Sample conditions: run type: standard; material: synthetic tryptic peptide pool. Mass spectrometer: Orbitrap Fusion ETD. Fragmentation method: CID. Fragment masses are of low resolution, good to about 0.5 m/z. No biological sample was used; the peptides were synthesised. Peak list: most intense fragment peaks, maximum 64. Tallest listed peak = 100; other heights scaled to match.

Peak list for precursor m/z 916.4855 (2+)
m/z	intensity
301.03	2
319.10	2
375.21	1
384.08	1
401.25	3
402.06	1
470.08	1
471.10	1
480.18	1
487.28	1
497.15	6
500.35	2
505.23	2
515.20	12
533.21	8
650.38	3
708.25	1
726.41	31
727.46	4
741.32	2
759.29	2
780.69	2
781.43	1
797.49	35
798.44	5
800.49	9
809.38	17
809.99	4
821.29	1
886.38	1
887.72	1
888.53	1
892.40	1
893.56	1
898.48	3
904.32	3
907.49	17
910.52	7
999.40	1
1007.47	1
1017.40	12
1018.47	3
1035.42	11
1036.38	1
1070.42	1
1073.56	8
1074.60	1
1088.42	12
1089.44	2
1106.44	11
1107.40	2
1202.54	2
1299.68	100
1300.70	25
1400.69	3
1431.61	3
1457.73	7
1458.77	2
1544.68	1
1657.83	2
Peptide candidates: {"TLC(+57.02)GTPEYIAPEVLLR": "99%"}
Elemental formula: C82H134N20O25S
Calculated mass: 1830.9550 Da
Mass error: +0.8 ppm
Neutral mass: 1830.956 Da
Labelled peaks:
401.25,y3
726.41,y6
797.49,y7
910.52,y8
1073.56,y9
1299.68,y11
650.38,y11^2+
1400.69,y12
1457.73,y13
809.38,y14^2+
533.21,b5
759.29,b7
1035.42,b9
1106.44,b10
1431.61,b13
1544.68,b14
1657.83,b15
800.49,y14-H2O^2+
515.20,b5-H2O
741.32,b7-H2O
904.32,b8-H2O
1017.40,b9-H2O
1088.42,b10-H2O
505.23,a5
907.49,p-H2O^2+
727.46,y6 iso1
798.44,y7 iso1
1018.47,b9-H2O iso1
1036.38,b9 iso1
1074.60,y9 iso1
1107.40,b10 iso1
1300.70,y11 iso1
1458.77,y13 iso1